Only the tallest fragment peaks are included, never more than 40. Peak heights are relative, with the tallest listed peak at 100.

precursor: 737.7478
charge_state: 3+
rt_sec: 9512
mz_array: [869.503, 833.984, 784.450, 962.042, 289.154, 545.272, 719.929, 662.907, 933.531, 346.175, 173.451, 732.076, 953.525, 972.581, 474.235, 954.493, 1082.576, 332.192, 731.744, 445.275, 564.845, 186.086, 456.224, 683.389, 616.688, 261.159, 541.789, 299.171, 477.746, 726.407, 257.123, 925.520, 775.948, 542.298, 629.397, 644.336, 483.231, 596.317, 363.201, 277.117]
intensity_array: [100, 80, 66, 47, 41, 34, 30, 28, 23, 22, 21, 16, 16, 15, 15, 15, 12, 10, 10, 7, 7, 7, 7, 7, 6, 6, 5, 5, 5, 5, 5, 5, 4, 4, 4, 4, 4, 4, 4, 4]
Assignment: [+27.9949]-FLGQAVENPVRPFVAILGGAK, 0.75
Interpreted peaks: {"internal GQ": 186.09, "internal GQA": 257.12, "a2": 261.16, "b2": 289.15, "internal LGQ": 299.17, "y4": 332.19, "b3": 346.18, "y5": 445.28, "b4-H2O": 456.22, "b4": 474.24, "b5": 545.27, "y11²⁺": 564.85, "y7": 629.40, "b6": 644.34, "y13²⁺": 662.91, "y14²⁺": 719.93, "prec-H2O³⁺": 731.74, "prec-NH3³⁺": 732.08, "y15²⁺": 784.45, "y16²⁺": 833.98, "y17²⁺": 869.50, "y18²⁺": 933.53, "y19-NH3²⁺": 953.53, "y19²⁺": 962.04, "y10": 972.58}

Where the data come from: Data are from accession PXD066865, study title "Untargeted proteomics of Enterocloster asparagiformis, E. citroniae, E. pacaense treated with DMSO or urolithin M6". The protein sample was treated with trypsin for digestion. The instrument used was Orbitrap Fusion.